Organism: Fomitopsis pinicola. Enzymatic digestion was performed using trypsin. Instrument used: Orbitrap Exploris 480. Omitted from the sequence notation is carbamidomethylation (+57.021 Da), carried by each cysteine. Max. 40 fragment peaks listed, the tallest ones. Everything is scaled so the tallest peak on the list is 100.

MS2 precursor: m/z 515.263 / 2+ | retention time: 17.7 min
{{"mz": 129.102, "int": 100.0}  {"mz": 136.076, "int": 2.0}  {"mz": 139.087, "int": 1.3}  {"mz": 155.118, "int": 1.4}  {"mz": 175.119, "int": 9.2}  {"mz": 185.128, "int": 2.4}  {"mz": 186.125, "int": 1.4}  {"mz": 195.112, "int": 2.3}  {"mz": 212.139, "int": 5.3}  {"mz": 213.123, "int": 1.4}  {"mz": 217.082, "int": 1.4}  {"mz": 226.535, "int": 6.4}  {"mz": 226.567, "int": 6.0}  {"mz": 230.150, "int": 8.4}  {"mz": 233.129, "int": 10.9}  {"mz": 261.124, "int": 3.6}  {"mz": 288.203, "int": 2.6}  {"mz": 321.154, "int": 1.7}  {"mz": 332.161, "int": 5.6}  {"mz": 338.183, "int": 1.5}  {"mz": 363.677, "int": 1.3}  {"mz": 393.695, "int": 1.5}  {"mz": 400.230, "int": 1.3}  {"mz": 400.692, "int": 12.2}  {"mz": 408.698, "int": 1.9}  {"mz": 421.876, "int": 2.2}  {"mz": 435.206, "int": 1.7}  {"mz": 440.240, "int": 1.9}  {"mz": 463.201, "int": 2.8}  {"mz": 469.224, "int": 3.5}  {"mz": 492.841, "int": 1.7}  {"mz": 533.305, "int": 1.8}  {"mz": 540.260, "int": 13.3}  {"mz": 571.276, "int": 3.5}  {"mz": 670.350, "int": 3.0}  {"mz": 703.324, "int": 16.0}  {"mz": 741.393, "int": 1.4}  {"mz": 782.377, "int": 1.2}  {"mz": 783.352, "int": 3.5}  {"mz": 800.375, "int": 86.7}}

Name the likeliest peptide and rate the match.
TKPYAMYR (99%)

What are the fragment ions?
136.076: imm(Y)
175.119: y1
212.139: b2-18
213.123: b2-17
230.150: b2
233.129: internal PY-28
261.124: internal PY
321.154: y2-17
332.161: internal PYA
338.183: y2
400.692: y6^2
463.201: internal PYAM
469.224: y3
540.260: y4
703.324: y5
783.352: y6-17
800.375: y6

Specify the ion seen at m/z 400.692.
m/z 400.692 represents y6^2, namely the last 6 residues (PYAMYR), charge 2+.